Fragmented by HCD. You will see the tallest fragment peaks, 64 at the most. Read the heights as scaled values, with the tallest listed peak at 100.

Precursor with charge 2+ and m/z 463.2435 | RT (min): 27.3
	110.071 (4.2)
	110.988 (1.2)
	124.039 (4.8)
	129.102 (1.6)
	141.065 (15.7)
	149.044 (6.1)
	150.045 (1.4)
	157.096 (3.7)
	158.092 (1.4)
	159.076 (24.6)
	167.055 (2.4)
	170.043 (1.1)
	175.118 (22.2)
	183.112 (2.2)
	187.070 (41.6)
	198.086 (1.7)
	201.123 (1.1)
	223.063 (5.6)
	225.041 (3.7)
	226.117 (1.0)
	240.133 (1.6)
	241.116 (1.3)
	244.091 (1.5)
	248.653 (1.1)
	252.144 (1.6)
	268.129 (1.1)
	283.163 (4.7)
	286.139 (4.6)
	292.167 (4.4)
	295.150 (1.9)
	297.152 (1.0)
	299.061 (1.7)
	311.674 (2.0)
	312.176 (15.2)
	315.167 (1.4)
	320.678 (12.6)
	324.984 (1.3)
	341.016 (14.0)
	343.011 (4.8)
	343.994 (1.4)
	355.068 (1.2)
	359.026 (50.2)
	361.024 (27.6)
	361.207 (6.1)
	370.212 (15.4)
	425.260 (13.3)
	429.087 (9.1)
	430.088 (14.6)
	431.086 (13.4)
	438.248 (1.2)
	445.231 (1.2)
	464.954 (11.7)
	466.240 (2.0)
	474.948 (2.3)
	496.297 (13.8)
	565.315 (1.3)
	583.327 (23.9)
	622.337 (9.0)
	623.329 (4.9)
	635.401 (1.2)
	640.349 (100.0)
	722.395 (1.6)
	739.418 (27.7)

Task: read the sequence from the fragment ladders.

For precursor m/z 463.2435 and charge 2+: neutral mass 924.472 Da.

Take water plus a proton (19.018) as the start and read the y series from the C-terminus:
y1 175.118: +156.100 = R
y2 312.176: +137.058 = H
y3 425.260: +113.084 = L/I
y4 496.297: +71.037 = A
y5 583.327: +87.030 = S
y6 640.349: +57.022 = G
y7 739.418: +99.069 = V
Beyond the last y ion, up to the whole peptide (MH+): 186.06 = maybe W, or A + D, or E + G; order not shown

Starting from a proton (1.007), the b series reads from the N-terminus:
b 187.070: +186.063 = maybe W, or A + D, or E + G; order not shown
b 286.139: +99.069 = V

Together the steps give [gap 186.063]VGSALHR, with each open stretch written as its mass. Mass does not tell L from I, so L stands for either.

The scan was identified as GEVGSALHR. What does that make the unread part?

186.063 Da is GE, whose residues add up to 186.064.
The whole peptide comes to 924.478 Da, against 924.472 measured.

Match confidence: very strong
Assigned peaks:
110.071 Imm-H
129.102 int VG-CO
157.096 int VG
158.092 y1-NH3
159.076 a2
175.118 y1
187.070 b2
248.653 y4(2+)
268.129 b3-H2O
283.163 y5-H2O(2+)
286.139 b3
292.167 y5(2+)
295.150 y2-NH3
311.674 y6-H2O(2+)
312.176 y2
315.167 int VGSA
320.678 y6(2+)
361.207 y7-H2O(2+)
370.212 y7(2+)
425.260 y3
496.297 y4
565.315 y5-H2O
583.327 y5
622.337 y6-H2O
640.349 y6
722.395 y7-NH3
739.418 y7